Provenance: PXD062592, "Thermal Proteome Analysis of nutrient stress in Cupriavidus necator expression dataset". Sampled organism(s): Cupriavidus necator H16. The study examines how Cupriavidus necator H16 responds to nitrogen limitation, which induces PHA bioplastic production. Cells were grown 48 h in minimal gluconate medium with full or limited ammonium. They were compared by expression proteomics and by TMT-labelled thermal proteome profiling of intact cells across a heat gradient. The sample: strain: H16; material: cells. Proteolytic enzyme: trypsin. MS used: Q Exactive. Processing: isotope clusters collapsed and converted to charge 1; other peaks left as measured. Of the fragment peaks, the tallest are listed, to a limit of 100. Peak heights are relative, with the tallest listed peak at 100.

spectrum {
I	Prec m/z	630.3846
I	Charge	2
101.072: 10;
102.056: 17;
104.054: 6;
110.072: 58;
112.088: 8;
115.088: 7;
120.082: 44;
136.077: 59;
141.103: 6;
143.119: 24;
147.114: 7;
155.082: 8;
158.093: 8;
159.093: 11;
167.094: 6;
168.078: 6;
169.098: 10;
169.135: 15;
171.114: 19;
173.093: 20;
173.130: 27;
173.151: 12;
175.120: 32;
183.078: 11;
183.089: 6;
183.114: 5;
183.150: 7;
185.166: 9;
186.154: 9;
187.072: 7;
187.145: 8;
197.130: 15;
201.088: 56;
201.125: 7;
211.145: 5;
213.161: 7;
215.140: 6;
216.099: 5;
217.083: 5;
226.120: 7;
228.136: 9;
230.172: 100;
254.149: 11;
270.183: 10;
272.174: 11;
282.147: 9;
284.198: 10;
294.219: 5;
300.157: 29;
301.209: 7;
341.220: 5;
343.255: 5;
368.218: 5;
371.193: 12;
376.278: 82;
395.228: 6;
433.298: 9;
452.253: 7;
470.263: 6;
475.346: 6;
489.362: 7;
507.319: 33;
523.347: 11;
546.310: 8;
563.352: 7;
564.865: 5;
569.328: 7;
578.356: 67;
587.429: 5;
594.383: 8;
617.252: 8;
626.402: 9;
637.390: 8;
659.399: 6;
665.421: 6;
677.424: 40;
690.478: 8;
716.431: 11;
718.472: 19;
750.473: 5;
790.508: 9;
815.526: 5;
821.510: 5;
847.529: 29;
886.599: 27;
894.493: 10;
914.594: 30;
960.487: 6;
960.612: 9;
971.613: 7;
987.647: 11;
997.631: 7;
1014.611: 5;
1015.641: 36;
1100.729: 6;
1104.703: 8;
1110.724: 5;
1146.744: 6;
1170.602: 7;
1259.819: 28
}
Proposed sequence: EAVLGLVAMK[+229.1629]
P(correct): 99%
Modifications: a TMT 6/10/11-plex tag on K10; Formula: C54[13C]4H103N12[15N]O15S; Theoretical neutral mass: 1258.7522 Da; Mass error: +2.0 ppm; Explained intensity: 38%; Protein: Dihydrolipoyllysine-residue succinyltransferase component of 2-oxoglutarate dehydrogenase complex (sucB, P52993); Organism: Cupriavidus necator; Measured neutral mass: 1258.755 Da; Residues the ladder does not order: E1-A2
Annotated peaks: y1 +K[+229.1629] = 376.28, y2 +M = 507.32, y3 +A = 578.36, y4 +V = 677.42, y5 +L = 790.51, y6 +G = 847.53, y7 +L = 960.61, b2 +EA = 201.09, b3 +V = 300.16, b5 +LG = 470.26, b2-H2O = 183.08, b3-H2O = 282.15, b4-H2O = 395.23, b5-H2O = 452.25, a1 = 102.06, a2 = 173.09, internal-VLG = 270.18, internal-AVL = 284.20, internal-AVLG = 341.22, Imm-M = 104.05, tag ion = 230.17